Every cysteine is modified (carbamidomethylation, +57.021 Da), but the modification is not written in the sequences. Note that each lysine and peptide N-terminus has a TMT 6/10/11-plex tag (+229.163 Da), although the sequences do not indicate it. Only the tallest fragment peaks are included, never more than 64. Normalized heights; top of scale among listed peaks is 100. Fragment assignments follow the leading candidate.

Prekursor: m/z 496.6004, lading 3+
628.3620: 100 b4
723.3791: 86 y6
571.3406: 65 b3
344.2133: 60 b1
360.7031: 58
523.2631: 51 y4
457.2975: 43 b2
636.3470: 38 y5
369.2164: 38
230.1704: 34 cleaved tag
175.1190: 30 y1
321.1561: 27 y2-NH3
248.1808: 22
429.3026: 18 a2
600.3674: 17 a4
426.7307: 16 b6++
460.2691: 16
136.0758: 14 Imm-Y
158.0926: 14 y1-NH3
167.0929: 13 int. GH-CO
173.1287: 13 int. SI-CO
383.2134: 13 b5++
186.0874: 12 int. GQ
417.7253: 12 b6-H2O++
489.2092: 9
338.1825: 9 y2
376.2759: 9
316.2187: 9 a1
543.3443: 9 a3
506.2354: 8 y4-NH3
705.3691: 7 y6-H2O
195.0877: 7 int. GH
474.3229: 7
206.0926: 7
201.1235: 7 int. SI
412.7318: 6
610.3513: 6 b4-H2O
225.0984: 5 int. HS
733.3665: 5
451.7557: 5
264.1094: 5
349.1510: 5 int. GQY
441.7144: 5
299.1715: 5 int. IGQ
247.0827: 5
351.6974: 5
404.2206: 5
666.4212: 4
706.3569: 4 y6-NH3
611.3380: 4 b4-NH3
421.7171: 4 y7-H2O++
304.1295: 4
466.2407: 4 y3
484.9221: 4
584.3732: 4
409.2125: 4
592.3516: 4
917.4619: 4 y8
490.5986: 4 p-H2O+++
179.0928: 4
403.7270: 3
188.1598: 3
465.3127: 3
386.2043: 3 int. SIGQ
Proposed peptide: NLNGHSIGQYR
How sure: high
Mass error: -3.4 ppm | Matched intensity: 76% | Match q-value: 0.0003 | Protein match: Methionine aminopeptidase 2 (METAP2, P50579) | Location: 327-337 | Organism: Homo sapiens | Measured neutral mass: 1486.779 Da | Order not fixed by the main ion series: none

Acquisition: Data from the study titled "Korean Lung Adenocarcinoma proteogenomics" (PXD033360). The sample derives from Homo sapiens. Sample details: material: lung tissue; clinical group: never-smoker lung adenocarcinoma without EGFR or ALK alteration; extract: tryptic peptides, high-pH reversed-phase fraction, global proteome; fraction: 20. Proteins were subjected to digestion with trypsin. Peptides were fragmented with HCD and the spectra were recorded on Q Exactive.